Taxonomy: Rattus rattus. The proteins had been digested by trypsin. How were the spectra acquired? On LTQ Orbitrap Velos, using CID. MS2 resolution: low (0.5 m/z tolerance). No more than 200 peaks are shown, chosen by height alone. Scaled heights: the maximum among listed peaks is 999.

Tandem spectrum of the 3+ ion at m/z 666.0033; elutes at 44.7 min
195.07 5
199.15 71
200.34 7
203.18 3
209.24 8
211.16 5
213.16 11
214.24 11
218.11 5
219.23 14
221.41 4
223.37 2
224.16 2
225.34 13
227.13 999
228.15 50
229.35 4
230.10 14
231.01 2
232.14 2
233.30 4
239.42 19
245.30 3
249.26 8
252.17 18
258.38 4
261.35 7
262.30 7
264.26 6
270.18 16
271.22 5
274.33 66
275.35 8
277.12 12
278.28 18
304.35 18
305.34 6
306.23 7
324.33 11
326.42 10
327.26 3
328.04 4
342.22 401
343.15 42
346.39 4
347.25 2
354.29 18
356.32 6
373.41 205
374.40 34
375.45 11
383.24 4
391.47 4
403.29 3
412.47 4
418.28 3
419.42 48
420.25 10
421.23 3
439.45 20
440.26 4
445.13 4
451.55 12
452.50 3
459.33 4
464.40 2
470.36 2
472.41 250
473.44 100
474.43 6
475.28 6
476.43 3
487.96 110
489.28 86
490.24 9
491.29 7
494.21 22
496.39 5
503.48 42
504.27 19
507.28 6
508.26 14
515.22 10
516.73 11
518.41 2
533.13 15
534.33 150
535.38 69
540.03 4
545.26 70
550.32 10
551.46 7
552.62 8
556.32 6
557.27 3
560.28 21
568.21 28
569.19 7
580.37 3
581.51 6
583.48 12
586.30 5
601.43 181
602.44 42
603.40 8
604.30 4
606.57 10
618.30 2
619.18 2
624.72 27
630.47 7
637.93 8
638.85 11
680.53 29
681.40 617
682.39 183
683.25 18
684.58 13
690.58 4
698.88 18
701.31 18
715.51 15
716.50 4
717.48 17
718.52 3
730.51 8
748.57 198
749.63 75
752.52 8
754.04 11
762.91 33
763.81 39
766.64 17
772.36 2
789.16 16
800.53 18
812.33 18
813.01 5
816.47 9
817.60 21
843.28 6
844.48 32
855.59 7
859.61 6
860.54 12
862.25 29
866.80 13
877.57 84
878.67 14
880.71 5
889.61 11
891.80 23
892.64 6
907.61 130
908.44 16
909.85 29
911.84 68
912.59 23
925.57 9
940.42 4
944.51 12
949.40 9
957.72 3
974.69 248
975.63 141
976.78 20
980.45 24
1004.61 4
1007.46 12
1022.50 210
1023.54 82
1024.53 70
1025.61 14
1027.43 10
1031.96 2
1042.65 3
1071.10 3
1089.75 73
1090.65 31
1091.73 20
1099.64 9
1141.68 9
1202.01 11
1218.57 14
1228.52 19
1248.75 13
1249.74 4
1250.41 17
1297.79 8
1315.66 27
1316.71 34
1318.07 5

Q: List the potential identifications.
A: [+304.2054]-NDFPEDPEFEVVVR (prob. 0.99)

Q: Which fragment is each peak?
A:
274.33: y2
373.41: y3
374.40: y3 iso1
419.42: b1
420.25: b1 iso1
439.45: y7^2
472.41: y4
473.44: y4 iso1
487.96: y8^2
534.33: b2
535.38: b2 iso1
545.26: y9^2
560.28: b7^2
601.43: y5
602.44: y5 iso1
681.40: b3
682.39: b3 iso1
748.57: y6
749.63: y6 iso1
762.91: b10^2
862.25: b12^2
877.57: y7
878.67: y7 iso1
907.61: b5
908.44: b5 iso1
974.69: y8
975.63: y8 iso1
1022.50: b6
1023.54: b6 iso1
1089.75: y9
1090.65: y9 iso1
1315.66: y11

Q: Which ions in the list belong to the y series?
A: y2, y3, y4, y5, y6, y7, y8, y9 and y11.